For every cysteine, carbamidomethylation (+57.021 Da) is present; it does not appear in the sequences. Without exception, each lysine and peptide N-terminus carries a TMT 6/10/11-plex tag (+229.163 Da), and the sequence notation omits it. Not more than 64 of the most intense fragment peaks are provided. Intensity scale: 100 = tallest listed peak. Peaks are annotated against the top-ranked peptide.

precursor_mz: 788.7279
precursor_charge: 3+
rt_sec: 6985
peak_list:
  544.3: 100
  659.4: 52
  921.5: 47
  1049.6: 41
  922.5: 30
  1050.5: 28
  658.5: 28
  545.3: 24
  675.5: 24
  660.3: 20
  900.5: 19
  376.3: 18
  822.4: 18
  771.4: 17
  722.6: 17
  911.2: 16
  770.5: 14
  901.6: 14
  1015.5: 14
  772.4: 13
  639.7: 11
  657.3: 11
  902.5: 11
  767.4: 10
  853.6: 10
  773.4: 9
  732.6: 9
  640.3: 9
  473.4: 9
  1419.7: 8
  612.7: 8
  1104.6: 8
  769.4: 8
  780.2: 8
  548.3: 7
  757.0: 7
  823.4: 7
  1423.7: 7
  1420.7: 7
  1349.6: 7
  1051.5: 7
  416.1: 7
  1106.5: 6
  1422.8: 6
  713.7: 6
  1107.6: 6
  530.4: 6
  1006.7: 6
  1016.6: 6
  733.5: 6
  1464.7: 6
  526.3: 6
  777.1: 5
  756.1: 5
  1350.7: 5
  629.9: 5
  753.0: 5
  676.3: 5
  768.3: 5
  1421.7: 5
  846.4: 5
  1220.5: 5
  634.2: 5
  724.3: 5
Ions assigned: y1 +K = 376.3, y3 +PA = 544.3, y4 +D = 659.4, y6 +LQ = 900.5, y7 +D = 1015.5, y10^2 +N[+0.9840]GA = 629.9, y11^2 +G = 658.5, y12^2 +Q = 722.6, b2 +EN = 473.4, b5 +SDF = 822.4, b6 +V = 921.5, b7 +Q = 1049.6, b8 +G = 1106.5, b10^2 +N[+0.9840]G = 639.7, b11 +A = 1349.6, b11^2 = 675.5, b12 +D = 1464.7, b14^2 +LQ = 853.6, b15^2 +D = 911.2, y5-18 = 769.4, y5-17 = 770.5, b4-18 = 657.3, y3 isotope = 545.3, y4 isotope = 660.3, b5 isotope = 823.4, y6 isotope = 901.6, b6 isotope = 922.5, y7 isotope = 1016.6, b7 isotope = 1050.5, b11 isotope = 1350.7
Potential peptides:
* ENSDFVQGN[+0.9840]GADLQDPAK	favoured
Neutral mass: 2363.162 Da

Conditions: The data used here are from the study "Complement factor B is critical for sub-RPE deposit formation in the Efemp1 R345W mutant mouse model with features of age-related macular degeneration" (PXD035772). The sample was prepared from Mus musculus. Enzymatic digestion was performed using trypsin. Acquisition: CID on Orbitrap Fusion Lumos. Expect fragment mass errors of up to 0.5 m/z.